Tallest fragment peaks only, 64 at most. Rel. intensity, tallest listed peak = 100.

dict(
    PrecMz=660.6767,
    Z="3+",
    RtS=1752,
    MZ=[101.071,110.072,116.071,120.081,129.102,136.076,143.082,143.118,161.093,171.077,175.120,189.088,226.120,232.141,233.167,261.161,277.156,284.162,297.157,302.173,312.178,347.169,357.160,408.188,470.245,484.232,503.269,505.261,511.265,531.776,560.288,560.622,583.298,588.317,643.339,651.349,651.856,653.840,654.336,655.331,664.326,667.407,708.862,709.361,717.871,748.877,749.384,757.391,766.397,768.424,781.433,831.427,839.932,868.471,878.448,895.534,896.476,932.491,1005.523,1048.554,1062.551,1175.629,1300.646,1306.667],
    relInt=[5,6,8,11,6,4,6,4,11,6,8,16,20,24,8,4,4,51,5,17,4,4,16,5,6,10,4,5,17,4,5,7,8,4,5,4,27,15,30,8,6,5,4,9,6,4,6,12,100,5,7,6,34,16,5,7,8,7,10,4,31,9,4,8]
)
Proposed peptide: STIFPQMIGHTLAVHDGR, 50%; STIFPQMIGHTIAVHDGR, 50%
Identified fragments for the leading candidate:
175.120,y1
232.141,y2
347.169,y3
484.232,y4
583.298,y5
654.336,y6
868.471,y8
1005.523,y9
503.269,y9^2
1062.551,y10
531.776,y10^2
1175.629,y11
588.317,y11^2
1306.667,y12
653.840,y12^2
717.871,y13^2
766.397,y14^2
839.932,y15^2
560.288,y15^3
896.476,y16^2
189.088,b2
302.173,b3
708.862,y13-H2O^2
709.361,y13-NH3^2
757.391,y14-H2O^2
831.427,y15-NH3^2
171.077,b2-H2O
284.162,b3-H2O
655.331,b12-NH3^2
161.093,a2
226.120,internal PQ
233.167,internal IF-CO
261.161,internal IF
357.160,internal PQM
470.245,internal PQMI
664.326,internal PQMIGH
101.071,immonium Q
110.072,immonium H
120.081,immonium F
560.622,y15^3 isotope

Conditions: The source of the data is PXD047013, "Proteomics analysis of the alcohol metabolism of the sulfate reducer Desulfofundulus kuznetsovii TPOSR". In terms of species, the sample is from Desulfofundulus sp. TPOSR. Sample details: strain: TPOSR (DSM 110707); genome: GCF_011393055.1; material: cells; treatment: lactate (20 mM) as electron donor; time: mid-exponential phase. The proteins had been digested by trypsin. The peptide ions were fragmented by HCD; the mass spectrometer was Orbitrap Exploris 480.